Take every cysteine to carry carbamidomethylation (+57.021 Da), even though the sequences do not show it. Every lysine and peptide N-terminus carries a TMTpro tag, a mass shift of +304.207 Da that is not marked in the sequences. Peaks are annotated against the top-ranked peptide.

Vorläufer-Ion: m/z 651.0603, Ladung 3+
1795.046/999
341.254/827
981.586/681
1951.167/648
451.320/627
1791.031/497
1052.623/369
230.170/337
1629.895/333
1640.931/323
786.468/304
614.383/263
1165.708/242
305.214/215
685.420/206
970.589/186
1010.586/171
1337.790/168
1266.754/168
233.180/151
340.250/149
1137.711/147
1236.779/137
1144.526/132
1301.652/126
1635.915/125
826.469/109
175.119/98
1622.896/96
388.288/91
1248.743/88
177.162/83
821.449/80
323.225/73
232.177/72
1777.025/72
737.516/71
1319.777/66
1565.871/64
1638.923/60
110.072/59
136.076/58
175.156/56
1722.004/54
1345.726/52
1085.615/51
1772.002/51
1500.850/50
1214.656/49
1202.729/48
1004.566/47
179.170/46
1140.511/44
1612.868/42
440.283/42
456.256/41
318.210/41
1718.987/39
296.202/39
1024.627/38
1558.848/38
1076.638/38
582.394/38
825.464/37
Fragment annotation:
ion	m/z
y(1)+	451.320
y(2)+	614.383
y(3)+	685.420
y(4)+	786.468
y(6)+	970.589
y(7)+	1085.615
y(8)+	1214.656
b(1)+	737.516
b(3)+	981.586
b(4)+	1052.623
b(5)+	1165.708
b(6)+	1266.754
b(7)+	1337.790
b(8)+	1500.850
b(6)-H2O+	1248.743
b(7)-H2O+	1319.777
a(4)+	1024.627
a(5)+	1137.711
p+	1951.167
Imm-Y	136.076
whole tag	305.214
Top hit: KEDAITAYK
Chance of being right: 99%
Mods: only the fixed ones; Calculated mass: 1950.1608 Da; Mass error: -0.9 ppm; Matched intensity: 44%; Bonds covered: 8 of 8; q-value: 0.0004; Order not fixed by the main ion series: none

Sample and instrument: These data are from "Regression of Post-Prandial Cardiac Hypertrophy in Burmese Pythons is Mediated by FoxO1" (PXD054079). Sample organism: Python bivittatus. Conditions of this sample: material: heart ventricle tissue; mixed: pooled feeding timepoints (TMT multiplex). Enzyme: trypsin. MS/MS acquired on Q Exactive HF-X. Charge deconvolution was applied to those fragments whose charge was readable.